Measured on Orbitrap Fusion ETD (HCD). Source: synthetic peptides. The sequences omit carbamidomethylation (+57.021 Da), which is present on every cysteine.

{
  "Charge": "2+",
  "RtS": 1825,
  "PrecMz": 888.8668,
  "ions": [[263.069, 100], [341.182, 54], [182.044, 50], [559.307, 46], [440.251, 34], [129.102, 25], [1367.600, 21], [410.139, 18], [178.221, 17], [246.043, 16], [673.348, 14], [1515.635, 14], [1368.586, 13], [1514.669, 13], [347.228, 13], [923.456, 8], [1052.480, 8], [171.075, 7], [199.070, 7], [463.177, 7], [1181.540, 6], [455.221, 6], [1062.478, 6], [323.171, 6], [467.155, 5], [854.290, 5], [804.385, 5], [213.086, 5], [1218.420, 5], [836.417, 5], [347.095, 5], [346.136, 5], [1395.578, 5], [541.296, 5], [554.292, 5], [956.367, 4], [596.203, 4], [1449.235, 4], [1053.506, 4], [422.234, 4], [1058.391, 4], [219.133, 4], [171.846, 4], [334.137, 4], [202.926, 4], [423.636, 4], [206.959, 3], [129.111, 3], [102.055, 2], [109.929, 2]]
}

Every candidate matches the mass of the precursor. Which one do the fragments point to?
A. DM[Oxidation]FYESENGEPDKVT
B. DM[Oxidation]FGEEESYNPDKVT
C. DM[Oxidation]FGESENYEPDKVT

Option: B; peptide: DM[Oxidation]FGEEESYNPDKVT. The matched b and y ions number 8 for A, 16 for B and 11 for C.

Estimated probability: 99%
Annotated peaks: y1-H2O = 102.055, b2-CH4SO = 199.070, internal-PD = 213.086, y2 = 219.133, b2 = 263.069, internal-FGE = 334.137, internal-PDK = 341.182, y3 = 347.228, b3 = 410.139, internal-PDKV = 440.251, b4 = 467.155, y5-H2O = 541.296, y5 = 559.307, b5 = 596.203, y6 = 673.348, y7 = 836.417, b7 = 854.290, y8 = 923.456, y9 = 1052.480, y10 = 1181.540, b10 = 1218.420, y12 = 1367.600, y13 = 1514.669